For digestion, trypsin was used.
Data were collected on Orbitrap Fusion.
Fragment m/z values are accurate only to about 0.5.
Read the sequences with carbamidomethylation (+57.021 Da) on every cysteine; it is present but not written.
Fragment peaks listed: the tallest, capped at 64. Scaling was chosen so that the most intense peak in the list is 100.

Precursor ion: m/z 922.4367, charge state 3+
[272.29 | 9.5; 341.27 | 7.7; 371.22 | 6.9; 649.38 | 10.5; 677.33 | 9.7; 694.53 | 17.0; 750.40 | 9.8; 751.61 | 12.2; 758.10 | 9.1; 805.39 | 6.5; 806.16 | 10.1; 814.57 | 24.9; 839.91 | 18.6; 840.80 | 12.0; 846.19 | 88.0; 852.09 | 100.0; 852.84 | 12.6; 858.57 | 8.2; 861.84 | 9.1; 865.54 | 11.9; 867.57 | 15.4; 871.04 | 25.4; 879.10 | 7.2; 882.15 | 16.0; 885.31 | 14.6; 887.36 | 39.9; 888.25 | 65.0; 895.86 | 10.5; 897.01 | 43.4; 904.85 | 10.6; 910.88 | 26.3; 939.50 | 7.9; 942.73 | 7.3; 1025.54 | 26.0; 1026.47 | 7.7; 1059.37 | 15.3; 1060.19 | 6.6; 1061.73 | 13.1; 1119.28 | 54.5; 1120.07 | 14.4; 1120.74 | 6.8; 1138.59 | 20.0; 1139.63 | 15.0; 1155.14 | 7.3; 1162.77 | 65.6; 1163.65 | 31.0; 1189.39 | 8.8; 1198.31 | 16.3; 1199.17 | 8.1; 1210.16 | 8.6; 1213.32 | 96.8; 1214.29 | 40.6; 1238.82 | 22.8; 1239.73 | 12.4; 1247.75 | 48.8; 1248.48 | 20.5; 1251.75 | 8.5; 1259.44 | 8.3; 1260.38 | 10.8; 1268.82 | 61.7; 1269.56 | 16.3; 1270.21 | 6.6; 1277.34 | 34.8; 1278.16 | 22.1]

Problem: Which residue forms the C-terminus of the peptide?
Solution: Residue: arginine (R).

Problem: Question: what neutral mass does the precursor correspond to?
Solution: 2764.288 Da = 3 × (m/z − 1.00728).

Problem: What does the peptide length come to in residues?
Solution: The peptide is 23 residues long.

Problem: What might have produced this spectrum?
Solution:
1. LVQTSDCIDMTHLLLCDTYDVPR | 0.99

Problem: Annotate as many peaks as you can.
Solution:
y2: 272.29
b3: 341.27
y3: 371.22
y5: 649.38
y6: 750.40
y12^2: 751.61
b13^2: 758.10
b14-18^2: 805.39
b14^2: 814.57
y21^3: 852.09
y7: 865.54
y14^2: 867.57
b15^2: 871.04
y8: 1025.54
y8 M+1: 1026.47
b18^2: 1059.37
y17^2: 1061.73
y18^2: 1119.28
y9-18: 1120.74
y9: 1138.59
y9 M+1: 1139.63
y19^2: 1162.77
b20^2: 1198.31
y20^2: 1213.32
b21-18^2: 1238.82
b21^2: 1247.75
y10: 1251.75
y21^2: 1277.34

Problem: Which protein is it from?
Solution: Trimethylamine methyltransferase (MTTB) (B2M23_06095, A0AAC9QT15), residues 118 to 140; number of other genes with the same peptide: 2.

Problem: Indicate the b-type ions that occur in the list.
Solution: b3, b13, b14, b15, b18, b20 and b21.